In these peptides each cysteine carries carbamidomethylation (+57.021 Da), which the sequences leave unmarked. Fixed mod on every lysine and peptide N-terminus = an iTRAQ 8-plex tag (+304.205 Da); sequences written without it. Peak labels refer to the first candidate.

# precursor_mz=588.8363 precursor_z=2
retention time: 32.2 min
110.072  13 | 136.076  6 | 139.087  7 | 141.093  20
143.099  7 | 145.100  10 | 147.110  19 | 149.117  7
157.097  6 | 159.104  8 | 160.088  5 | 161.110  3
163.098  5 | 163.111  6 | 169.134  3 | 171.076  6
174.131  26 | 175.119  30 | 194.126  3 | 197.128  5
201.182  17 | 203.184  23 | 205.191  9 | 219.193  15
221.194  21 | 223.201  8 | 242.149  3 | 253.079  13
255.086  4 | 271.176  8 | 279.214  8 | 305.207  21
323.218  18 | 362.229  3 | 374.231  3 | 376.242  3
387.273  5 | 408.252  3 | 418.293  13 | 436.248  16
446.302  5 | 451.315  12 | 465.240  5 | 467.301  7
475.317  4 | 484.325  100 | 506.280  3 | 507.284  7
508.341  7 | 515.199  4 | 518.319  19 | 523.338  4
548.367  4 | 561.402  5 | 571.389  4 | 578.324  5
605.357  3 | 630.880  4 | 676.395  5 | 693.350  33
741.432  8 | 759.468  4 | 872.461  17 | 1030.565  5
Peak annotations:
| m/z | ion |
|---|---|
| 175.119 | y(1) +R |
| 387.273 | y(3) +VL |
| 484.325 | y(4) +P |
| 741.432 | y(7) +AAD |
| 436.248 | b(1) +M |
| 507.284 | b(2) +A |
| 578.324 | b(3) +A |
| 693.350 | b(4) +D |
| 271.176 | y(2)-NH3 |
| 467.301 | y(4)-NH3 |
| 408.252 | a(1) |
Top hit: MAADPVLR
Match confidence: confident
Modified residues: only the fixed ones
Formula: C44[13C]7H89N14[15N]O14S
Mass error: -5.0 ppm
Cleavages seen: 6 of 7
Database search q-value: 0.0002
Measured neutral mass: 1175.658 Da
Stretches of unproven order: V6-L7

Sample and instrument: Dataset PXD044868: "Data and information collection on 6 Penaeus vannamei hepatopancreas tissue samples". Material from Penaeus vannamei was analysed. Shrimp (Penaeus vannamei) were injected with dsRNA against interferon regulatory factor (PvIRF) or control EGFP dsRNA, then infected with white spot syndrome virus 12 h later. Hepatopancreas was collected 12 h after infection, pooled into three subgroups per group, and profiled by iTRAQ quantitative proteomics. Hepatopancreas protein extraction, iTRAQ labelling of pooled subgroups (3 per group), LC-MS/MS on a Q Exactive HF. Proteins were cut into peptides with trypsin. The measurements were made on Q Exactive HF.